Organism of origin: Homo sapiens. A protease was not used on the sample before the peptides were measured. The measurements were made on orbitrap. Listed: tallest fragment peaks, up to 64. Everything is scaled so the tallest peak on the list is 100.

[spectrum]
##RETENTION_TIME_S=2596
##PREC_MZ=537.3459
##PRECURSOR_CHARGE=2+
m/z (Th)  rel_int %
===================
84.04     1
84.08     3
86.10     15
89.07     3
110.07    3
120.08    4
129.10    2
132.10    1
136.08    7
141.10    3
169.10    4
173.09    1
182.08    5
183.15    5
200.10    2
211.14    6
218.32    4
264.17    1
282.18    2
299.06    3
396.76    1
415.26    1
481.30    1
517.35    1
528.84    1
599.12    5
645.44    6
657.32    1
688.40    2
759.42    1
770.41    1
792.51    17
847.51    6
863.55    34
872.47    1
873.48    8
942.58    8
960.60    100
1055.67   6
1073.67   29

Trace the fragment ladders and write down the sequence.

In neutral form, the 2+ precursor at m/z 537.3459 has a mass of 1072.677 Da.

y series, C-terminal end first, starting from the mass of water plus a proton (19.018):
y1 132.10: +113.08 = L/I
y 517.35: +385.25 = a gap, left open
y 645.44: +128.09 = K
y 792.51: +147.07 = F
y 863.55: +71.04 = A
y 960.60: +97.05 = P
Interval from the last y ion to the full peptide (MH+): 113.08 = L/I

The b-ion series, read from the N-terminus, with a start of 1.007 (one proton):
b2 211.14: +210.13 = possibly L/I + P
b3 282.18: +71.04 = A
b 942.58: +660.40 = a gap, left open
The whole peptide (MH+ - H2O) lies 113.09 above the last b ion, matching L/I

Putting the steps together: LPAFK[385.25]L. This is not a full sequence. Read L as L or I.

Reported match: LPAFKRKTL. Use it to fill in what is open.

RKT weighs 385.244, for the gap of 385.25.
Total: 1072.676 Da calculated, 1072.677 Da from the precursor.

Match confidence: 0.99
Matched peaks: y8 960.60, y7 863.55, y6 792.51, immonium L/I 86.10, b8 942.58, y5 645.44, b2 211.14, a2 183.15, PA internal 169.10, immonium F 120.08, PA-CO internal 141.10, immonium K-NH3 84.08, b3 282.18, y4 517.35, y6++ 396.76, precursor-NH3++ 528.84, b3-H2O 264.17, y1 132.10